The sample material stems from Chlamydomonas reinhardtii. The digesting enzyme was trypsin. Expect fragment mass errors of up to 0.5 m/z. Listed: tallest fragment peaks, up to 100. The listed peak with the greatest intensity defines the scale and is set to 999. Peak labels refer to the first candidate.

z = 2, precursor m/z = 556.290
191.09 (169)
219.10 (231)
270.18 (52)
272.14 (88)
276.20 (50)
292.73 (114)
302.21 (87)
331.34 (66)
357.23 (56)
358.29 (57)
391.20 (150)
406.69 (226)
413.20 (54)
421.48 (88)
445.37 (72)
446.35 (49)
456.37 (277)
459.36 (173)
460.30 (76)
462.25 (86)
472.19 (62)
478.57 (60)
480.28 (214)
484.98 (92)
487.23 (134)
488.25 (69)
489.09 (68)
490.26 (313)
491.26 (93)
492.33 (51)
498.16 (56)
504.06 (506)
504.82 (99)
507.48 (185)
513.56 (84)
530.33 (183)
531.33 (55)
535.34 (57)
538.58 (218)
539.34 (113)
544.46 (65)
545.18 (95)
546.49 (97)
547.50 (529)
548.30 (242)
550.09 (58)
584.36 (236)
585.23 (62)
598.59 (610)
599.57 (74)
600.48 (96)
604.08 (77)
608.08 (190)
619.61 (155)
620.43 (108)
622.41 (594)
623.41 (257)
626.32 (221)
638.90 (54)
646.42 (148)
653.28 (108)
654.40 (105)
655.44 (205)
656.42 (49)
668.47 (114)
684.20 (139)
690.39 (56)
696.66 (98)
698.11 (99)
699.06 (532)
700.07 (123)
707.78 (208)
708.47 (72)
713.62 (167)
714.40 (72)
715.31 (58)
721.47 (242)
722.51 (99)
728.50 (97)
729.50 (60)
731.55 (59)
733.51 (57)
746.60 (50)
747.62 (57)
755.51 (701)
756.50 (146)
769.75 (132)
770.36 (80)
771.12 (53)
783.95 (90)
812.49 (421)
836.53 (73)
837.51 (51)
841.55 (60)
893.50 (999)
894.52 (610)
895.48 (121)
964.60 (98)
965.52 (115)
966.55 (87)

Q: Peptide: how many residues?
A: The peptide has 11 residues.

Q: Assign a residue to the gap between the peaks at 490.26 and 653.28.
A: Observed 163.02, residue mass 163.06, matched to tyrosine (Y).

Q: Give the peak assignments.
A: y3 +LAK = 331.34, y5 +GA = 459.36, y6 +Y = 622.41, y7 +V = 721.47, y8 +D = 836.53, y9 +G = 893.50, y10 +A = 964.60, b2 +FA = 219.10, b3 +G = 276.20, b4 +D = 391.20, b5 +V = 490.26, b6 +Y = 653.28, b10 = 965.52, b5-18 = 472.19, a2 = 191.09, precursor-18(2+) = 547.50, b5 iso1 = 491.26, y6 iso1 = 623.41, y7 iso1 = 722.51, b10 iso1 = 966.55

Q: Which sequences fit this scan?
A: FAGDVYGALAK
Estimated confidence: 99%

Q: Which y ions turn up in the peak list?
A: y3, y5, y6, y7, y8, y9 and y10.